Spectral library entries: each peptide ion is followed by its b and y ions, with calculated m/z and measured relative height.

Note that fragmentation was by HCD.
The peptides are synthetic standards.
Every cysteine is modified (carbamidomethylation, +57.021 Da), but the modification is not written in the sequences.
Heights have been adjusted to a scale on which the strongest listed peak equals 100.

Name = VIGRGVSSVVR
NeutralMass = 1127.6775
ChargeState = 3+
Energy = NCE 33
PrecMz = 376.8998
MZ & I(rel) & Annotation \\
175.119 & 43 & y1 \\
213.160 & 2 & b2 \\
274.187 & 5 & y2 \\
373.256 & 6 & y3 \\
430.259 & 2 & y8++ \\
458.770 & 100 & y9++ \\
460.288 & 9 & y4 \\
483.304 & 4 & b5 \\
515.312 & 94 & y10++ \\
547.320 & 19 & y5 \\
646.388 & 5 & y6 \\
703.410 & 23 & y7 \\
756.436 & 7 & b8 \\
855.505 & 4 & b9 \\

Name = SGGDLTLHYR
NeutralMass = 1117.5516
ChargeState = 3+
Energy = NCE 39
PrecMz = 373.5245
MZ & I(rel) & Annotation \\
145.061 & 34 & b2 \\
175.119 & 100 & y1 \\
202.082 & 5 & b3 \\
238.124 & 33 & y3++ \\
294.666 & 8 & y4++ \\
317.109 & 4 & b4 \\
338.182 & 53 & y2 \\
345.190 & 4 & y5++ \\
475.241 & 70 & y3 \\
516.267 & 1 & y9++ \\
588.325 & 54 & y4 \\
689.373 & 66 & y5 \\
802.457 & 8 & y6 \\

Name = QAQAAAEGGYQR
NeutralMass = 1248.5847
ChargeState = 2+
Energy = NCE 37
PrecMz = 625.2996
MZ & I(rel) & Annotation \\
175.119 & 28 & y1 \\
200.103 & 47 & b2 \\
303.178 & 7 & y2 \\
328.162 & 28 & b3 \\
399.199 & 5 & b4 \\
466.241 & 4 & y3 \\
470.236 & 1 & b5 \\
523.262 & 15 & y4 \\
580.284 & 92 & y5 \\
709.326 & 57 & y6 \\
780.363 & 100 & y7 \\
851.401 & 95 & y8 \\
922.438 & 83 & y9 \\
1050.496 & 43 & y10 \\
1121.533 & 11 & y11 \\

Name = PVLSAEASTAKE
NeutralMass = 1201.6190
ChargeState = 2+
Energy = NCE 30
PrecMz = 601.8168
MZ & I(rel) & Annotation \\
148.060 & 73 & y1 \\
197.128 & 100 & b2 \\
276.155 & 15 & y2 \\
310.213 & 27 & b3 \\
347.193 & 5 & y3 \\
397.245 & 12 & b4 \\
448.240 & 5 & y4 \\
535.272 & 10 & y5 \\
597.324 & 5 & b6 \\
606.309 & 20 & y6 \\
668.361 & 8 & b7 \\
735.352 & 12 & y7 \\
806.389 & 18 & y8 \\
893.421 & 50 & y9 \\
1006.505 & 85 & y10 \\
1105.573 & 12 & y11 \\

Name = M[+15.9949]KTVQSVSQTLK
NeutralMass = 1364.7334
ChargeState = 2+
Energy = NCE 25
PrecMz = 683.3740
MZ & I(rel) & Annotation \\
276.138 & 75 & b2 \\
377.185 & 25 & b3 \\
576.335 & 25 & y5 \\
762.436 & 50 & y7 \\
890.494 & 75 & y8 \\
989.563 & 50 & y9 \\
1090.610 & 100 & y10 \\

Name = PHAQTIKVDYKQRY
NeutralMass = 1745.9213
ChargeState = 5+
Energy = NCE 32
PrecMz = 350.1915
MZ & I(rel) & Annotation \\
118.063 & 5 & b2++ \\
182.081 & 15 & y1 \\
217.611 & 2 & b4++ \\
235.119 & 100 & b2 \\
268.135 & 3 & b5++ \\
297.672 & 15 & y4++ \\
306.156 & 11 & b3 \\
338.182 & 13 & y2 \\
379.203 & 34 & y5++ \\
434.215 & 4 & b4 \\
436.717 & 12 & y6++ \\
466.241 & 52 & y3 \\
486.251 & 8 & y7++ \\
550.298 & 15 & y8++ \\
577.304 & 6 & b10++ \\
594.336 & 31 & y4 \\
757.399 & 11 & y5 \\
872.426 & 9 & y6 \\
971.495 & 6 & y7 \\